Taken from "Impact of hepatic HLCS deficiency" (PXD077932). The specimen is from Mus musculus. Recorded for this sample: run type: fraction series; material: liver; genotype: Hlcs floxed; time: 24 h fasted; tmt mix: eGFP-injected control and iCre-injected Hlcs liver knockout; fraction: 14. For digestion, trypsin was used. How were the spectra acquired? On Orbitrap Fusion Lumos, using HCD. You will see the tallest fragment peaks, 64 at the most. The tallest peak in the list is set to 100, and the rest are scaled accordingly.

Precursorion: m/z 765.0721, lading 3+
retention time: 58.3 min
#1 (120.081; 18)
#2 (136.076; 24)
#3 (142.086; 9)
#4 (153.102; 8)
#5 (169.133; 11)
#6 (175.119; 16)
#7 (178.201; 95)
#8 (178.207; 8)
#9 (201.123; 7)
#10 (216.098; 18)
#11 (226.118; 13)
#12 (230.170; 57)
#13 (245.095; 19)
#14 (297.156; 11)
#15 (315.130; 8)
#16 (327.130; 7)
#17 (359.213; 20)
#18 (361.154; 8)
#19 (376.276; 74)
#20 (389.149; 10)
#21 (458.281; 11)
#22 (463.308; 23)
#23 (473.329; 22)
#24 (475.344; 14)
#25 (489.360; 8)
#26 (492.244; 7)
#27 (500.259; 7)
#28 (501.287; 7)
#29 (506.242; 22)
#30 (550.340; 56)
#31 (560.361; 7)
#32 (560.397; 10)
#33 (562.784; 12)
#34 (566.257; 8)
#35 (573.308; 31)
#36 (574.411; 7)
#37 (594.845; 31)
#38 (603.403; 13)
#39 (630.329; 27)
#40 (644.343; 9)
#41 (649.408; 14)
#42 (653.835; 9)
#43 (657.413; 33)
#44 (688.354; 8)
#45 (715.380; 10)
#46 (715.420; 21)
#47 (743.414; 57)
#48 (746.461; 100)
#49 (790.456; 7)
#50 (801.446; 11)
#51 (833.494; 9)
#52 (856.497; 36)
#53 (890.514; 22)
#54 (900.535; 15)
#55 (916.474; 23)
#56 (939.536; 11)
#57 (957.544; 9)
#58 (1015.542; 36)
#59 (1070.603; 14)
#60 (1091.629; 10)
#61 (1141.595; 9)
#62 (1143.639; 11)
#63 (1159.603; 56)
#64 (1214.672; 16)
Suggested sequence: (+229.16)-EVDGLLTSDPM(+15.99)GSPVSSK(+229.16), 0.99
Mods: a TMT 6/10/11-plex tag on the N-terminus, oxidation on M11 and a TMT 6/10/11-plex tag on K18
Chemical formula: C92[13C]8H167N21[15N]2O35S
Monoisotopic mass: 2292.1925 Da
Error: +0.9 ppm
Backbone bonds with an ion: 15 of 17
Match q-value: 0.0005
Protein's organism: Mus musculus
Fragment annotation:
230.170  whole tag
245.095  int(PM(+15.99))
359.213  b1
376.276  y1
389.149  int(PM(+15.99)GS)
458.281  b2
463.308  y2
550.340  y3
573.308  b3
630.329  b4
649.408  y4
715.420  a5
743.414  b5
746.461  y5
833.494  y6
856.497  b6
890.514  y7
939.536  b7-18
957.544  b7
1070.603  y9-64
1141.595  b9-18
1159.603  b9